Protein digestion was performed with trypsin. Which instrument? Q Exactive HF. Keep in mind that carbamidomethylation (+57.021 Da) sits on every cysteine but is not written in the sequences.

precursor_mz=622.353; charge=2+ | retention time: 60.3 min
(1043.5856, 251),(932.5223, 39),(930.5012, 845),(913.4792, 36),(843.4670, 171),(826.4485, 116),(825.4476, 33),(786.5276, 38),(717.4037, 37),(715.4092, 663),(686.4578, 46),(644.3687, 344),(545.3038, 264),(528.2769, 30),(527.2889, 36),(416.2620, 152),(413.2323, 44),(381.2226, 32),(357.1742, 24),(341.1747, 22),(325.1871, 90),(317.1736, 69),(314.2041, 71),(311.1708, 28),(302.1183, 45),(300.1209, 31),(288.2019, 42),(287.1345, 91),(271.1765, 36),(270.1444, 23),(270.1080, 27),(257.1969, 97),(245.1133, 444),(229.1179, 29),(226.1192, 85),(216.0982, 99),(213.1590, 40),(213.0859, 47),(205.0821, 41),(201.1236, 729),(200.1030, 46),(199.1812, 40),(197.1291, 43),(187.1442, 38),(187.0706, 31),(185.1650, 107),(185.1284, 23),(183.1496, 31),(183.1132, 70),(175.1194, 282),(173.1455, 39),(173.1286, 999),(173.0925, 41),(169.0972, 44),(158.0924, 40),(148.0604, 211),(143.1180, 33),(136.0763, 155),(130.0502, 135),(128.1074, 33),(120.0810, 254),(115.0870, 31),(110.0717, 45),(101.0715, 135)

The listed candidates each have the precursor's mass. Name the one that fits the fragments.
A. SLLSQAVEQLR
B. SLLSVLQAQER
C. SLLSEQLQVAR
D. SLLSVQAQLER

Best fit: A
The matched b and y ions number 11 for A, 6 for B, 6 for C and 7 for D.

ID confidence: very strong
Peak identities: 101.0715: immonium Q, 158.0924: y1-NH3, 173.1286: a2, 175.1194: y1, 183.1132: b2-H2O, 200.1030: int QA, 201.1236: b2, 216.0982: int SQ, 229.1179: int VE, 271.1765: y2-NH3, 287.1345: int SQA, 288.2019: y2, 314.2041: b3, 357.1742: int VEQ, 413.2323: y7-H2O(2+), 416.2620: y3, 527.2889: y4-H2O, 528.2769: y4-NH3, 545.3038: y4, 644.3687: y5, 715.4092: y6, 826.4485: y7-NH3, 843.4670: y7, 913.4792: y8-NH3, 930.5012: y8, 1043.5856: y9